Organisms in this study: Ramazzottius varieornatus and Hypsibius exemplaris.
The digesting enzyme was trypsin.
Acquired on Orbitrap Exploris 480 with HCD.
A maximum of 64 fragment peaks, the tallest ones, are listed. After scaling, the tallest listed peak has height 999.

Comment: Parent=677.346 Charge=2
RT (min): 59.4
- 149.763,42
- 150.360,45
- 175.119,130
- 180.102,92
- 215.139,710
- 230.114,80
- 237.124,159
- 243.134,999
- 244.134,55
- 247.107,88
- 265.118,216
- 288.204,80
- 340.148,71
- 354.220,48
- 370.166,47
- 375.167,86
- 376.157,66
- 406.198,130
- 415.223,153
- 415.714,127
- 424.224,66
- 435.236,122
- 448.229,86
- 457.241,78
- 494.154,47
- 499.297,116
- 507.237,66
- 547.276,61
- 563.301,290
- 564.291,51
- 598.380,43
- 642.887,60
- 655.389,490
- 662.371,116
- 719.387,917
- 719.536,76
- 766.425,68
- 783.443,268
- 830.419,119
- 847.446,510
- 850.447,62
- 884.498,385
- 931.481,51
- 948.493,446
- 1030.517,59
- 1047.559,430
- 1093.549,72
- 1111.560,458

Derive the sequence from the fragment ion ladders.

For the precursor at m/z 677.346 in charge state 2+, the neutral mass is 1352.677 Da.

From a start of water plus a proton (19.018), the y ions read from the C-terminal end:
y1 175.119: +156.101 = R
y2 288.204: +113.085 = L/I
y3 435.236: +147.032 = M(+15.99)
y4 563.301: +128.065 = Q
y5 662.371: +99.070 = V
y6 719.387: +57.016 = G
y7 847.446: +128.059 = Q
y8 948.493: +101.047 = T
y9 1111.560: +163.067 = Y
Remaining mass between the last y ion and MH+: 242.12 = a gap consistent with E + L/I, or K + N

b ions: N-terminus first, starting mass one proton (1.007):
b2 243.134: +242.127 = a gap consistent with E + L/I, or K + N
b3 406.198: +163.064 = Y
b4 507.237: +101.039 = T

What the steps support is [gap 242.127]YTQGVQM[Oxidation]LR; they leave the rest open. L is written for L/I.

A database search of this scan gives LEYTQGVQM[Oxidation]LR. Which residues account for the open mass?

LE weighs 242.127, for the gap of 242.127.
Its calculated mass is 1352.676 Da, and the precursor gives 1352.677.

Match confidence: 0.99
Peak identities: 175.119 y1, 215.139 a2, 230.114 TQ internal, 237.124 YT-CO internal, 243.134 b2, 247.107 YT-H2O internal, 265.118 YT internal, 288.204 y2, 406.198 b3, 415.714 y7-NH3^2, 424.224 y7^2, 435.236 y3, 499.297 y4-CH4SO, 507.237 b4, 547.276 y9-H2O^2, 563.301 y4, 655.389 y6-CH4SO, 662.371 y5, 719.387 y6, 783.443 y7-CH4SO, 830.419 y7-NH3, 847.446 y7, 884.498 y8-CH4SO, 931.481 y8-NH3, 948.493 y8, 1047.559 y9-CH4SO, 1093.549 y9-H2O, 1111.560 y9